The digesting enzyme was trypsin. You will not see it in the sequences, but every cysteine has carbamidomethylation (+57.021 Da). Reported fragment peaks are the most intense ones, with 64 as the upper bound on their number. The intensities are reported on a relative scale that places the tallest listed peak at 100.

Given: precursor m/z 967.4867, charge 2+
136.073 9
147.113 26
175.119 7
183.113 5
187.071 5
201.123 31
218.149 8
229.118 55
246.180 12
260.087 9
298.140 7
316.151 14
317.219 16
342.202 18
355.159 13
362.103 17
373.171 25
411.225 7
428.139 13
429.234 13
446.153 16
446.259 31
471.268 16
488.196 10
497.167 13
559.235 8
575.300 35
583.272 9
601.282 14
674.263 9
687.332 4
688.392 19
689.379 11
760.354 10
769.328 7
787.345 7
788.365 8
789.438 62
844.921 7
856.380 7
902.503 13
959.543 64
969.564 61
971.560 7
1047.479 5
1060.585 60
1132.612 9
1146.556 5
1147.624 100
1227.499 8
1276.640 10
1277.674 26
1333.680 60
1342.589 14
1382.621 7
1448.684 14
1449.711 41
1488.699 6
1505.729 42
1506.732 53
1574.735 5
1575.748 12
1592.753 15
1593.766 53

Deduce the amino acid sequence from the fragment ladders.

For the precursor at m/z 967.4867 in charge state 2+, the neutral mass is 1932.959 Da.

y series, reading in from the C-terminus, initial value water plus a proton (19.018):
y1 147.113: +128.095 = K
y2 246.180: +99.067 = V
y3 317.219: +71.039 = A
y4 446.259: +129.040 = E
y5 575.300: +129.041 = E
y6 688.392: +113.092 = L/I
y7 789.438: +101.046 = T
y8 902.503: +113.065 = L/I
y9 959.543: +57.040 = G
y10 1060.585: +101.042 = T
y11 1147.624: +87.039 = S
y13 1333.680: +186.056 = perhaps A + D, or E + G (order unknown)
y15 1505.729: +172.049 = perhaps D + G (order unknown)
y16 1592.753: +87.024 = S
From the final y ion to the whole peptide (MH+): 341.21 = an unread stretch

For the b series, read from the N-terminus and start from a proton (1.007):
b2 229.118: +228.111 = perhaps D + L/I, or E + V, or M + P (order unknown)
b3 342.202: +113.084 = L/I
b4 429.234: +87.032 = S
b6 601.282: +172.048 = perhaps D + G (order unknown)
b? 787.345: +186.063 = perhaps W, or A + D, or E + G (order unknown)
b? 1488.699: +701.354 = an unread stretch

Reading, N- to C-terminus: [228.111]LS[172.048][186.063]STGLTLEEAVK (unresolved stretches are given as masses). L = Leu or Ile.

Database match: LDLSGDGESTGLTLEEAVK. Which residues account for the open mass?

228.111: LD, 228.111 by calculation
172.048: GD, 172.048 by calculation
186.063: GE, 186.064 by calculation
The whole peptide comes to 1932.953 Da, against 1932.959 measured.

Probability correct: 0.99
Assigned peaks: 147.113: y1+, 246.180: y2+, 317.219: y3+, 446.259: y4+, 575.300: y5+, 688.392: y6+, 789.438: y7+, 902.503: y8+, 959.543: y9+, 1060.585: y10+, 1147.624: y11+, 1276.640: y12+, 1333.680: y13+, 1505.729: y15+, 1592.753: y16+, 229.118: b2+, 342.202: b3+, 429.234: b4+, 601.282: b6+, 787.345: b8+, 1488.699: b15+, 471.268: y9-H2O++, 1574.735: y16-H2O+, 1575.748: y16-NH3+, 788.365: y16-NH3++, 844.921: y17-NH3++, 411.225: b4-H2O+, 583.272: b6-H2O+, 769.328: b8-H2O+, 856.380: b9-H2O+, 201.123: a2+, 187.071: int GE, 260.087: int SGD, 298.140: int DLS-H2O, 316.151: int DLS, 373.171: int DLSG, 1506.732: y15+ iso1